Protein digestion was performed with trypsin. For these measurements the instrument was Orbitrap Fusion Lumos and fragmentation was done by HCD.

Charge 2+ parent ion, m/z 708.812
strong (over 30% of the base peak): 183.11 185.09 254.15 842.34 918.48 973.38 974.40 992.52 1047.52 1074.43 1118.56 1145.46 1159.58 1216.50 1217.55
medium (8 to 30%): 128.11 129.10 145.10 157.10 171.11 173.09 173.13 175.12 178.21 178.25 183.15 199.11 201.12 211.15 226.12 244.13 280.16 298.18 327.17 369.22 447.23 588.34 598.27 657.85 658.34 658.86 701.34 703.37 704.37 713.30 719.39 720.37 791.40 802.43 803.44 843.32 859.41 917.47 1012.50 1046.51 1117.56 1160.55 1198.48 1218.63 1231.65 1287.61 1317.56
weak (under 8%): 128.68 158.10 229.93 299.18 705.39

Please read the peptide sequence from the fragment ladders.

The precursor ion at m/z 708.812 carries charge 2+, so its neutral mass is 1415.609 Da.

y series, reading in from the C-terminus, initial value water plus a proton (19.018):
y1 175.12: +156.10 = R
y(n) 598.27: +423.15 = a stretch of undetermined residues
y(n) 713.30: +115.03 = D
y(n) 842.34: +129.04 = E
y(n) 973.38: +131.04 = M
y(n) 1074.43: +101.05 = T
y(n) 1145.46: +71.03 = A
y(n) 1216.50: +71.04 = A
y(n) 1317.56: +101.06 = T
Gap between the last y ion and the whole peptide (MH+): 99.06 = V

These singly charged ions give only part of the sequence: VTAATMED(423.15 Da)R.

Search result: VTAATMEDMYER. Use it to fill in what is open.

423.15 Da is MYE, whose residues add up to 423.146.
The whole peptide comes to 1415.606 Da, against 1415.609 measured.

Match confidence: 99%
Peak annotations:
| m/z | ion |
|---|---|
| 175.12 | y1 |
| 598.27 | y4 |
| 713.30 | y5 |
| 842.34 | y6 |
| 973.38 | y7 |
| 1074.43 | y8 |
| 1145.46 | y9 |
| 1216.50 | y10 |
| 1317.56 | y11 |
| 201.12 | b2 |
| 158.10 | y1-NH3 |
| 1198.48 | y10-H2O |
| 183.11 | b2-H2O |
| 254.15 | b3-H2O |
| 173.13 | a2 |
| 226.12 | TAA-H2O internal |
| 244.13 | TAA internal |